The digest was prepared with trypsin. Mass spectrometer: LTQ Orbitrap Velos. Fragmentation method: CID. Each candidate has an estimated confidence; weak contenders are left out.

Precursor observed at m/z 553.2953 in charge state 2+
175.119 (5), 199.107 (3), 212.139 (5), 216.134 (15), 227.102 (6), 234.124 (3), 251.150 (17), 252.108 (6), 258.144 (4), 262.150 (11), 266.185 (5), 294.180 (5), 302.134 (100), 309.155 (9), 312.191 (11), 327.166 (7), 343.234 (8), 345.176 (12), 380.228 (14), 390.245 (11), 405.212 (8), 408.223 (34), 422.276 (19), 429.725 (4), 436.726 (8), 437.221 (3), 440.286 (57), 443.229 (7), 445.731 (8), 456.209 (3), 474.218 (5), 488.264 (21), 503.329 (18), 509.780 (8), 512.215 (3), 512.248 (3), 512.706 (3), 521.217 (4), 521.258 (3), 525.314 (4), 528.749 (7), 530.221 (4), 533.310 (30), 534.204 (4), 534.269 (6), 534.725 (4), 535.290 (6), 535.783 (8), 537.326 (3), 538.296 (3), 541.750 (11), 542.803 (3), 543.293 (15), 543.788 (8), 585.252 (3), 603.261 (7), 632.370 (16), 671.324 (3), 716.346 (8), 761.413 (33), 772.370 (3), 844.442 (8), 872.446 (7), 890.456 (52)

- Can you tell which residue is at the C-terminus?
  Residue: arginine (R).

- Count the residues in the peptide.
  The peptide is 9 residues long.

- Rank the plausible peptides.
  SKEEELKSR 99%

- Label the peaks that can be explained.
  302.134 = b5^2, 890.456 = y7, 761.413 = y6, 503.329 = y4, 632.370 = y5, 216.134 = b2, 345.176 = b3, 262.150 = y2, 390.245 = y3, 436.726 = y7-H2O^2, 716.346 = b6, 844.442 = b7, 509.780 = y8^2, 445.731 = y7^2, 872.446 = y7-H2O, 327.166 = b3-H2O, 603.261 = b5, 175.119 = y1, 474.218 = b4, 258.144 = KE internal, 199.107 = b2-NH3, 437.221 = y7-NH3^2, 585.252 = b5-H2O, 456.209 = b4-H2O

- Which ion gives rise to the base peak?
  The peak at m/z 302.134 is assigned to b5^2, which represents the first 5 residues (SKEEE), charge 2+.